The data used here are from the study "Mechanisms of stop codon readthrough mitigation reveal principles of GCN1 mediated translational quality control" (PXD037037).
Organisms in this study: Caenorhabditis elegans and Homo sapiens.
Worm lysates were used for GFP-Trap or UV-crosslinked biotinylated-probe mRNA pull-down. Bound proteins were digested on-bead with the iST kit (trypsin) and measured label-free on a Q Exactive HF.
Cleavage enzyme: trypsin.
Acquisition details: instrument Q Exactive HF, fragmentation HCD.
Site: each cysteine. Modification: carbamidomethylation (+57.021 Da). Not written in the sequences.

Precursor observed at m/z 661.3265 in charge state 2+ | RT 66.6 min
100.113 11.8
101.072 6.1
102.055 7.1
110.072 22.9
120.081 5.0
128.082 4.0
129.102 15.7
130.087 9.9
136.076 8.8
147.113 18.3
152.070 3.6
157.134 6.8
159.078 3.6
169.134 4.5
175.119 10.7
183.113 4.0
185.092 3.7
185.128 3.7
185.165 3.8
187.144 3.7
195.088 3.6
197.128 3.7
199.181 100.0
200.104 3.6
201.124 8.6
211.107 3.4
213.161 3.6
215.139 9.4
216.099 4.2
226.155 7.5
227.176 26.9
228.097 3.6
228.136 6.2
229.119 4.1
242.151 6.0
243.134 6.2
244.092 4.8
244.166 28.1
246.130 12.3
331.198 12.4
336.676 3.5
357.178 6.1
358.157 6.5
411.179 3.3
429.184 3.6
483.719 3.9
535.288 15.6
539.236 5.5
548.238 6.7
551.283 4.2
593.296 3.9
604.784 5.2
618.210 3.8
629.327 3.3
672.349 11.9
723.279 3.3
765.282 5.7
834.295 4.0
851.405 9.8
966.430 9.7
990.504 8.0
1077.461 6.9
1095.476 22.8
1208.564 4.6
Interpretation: unassigned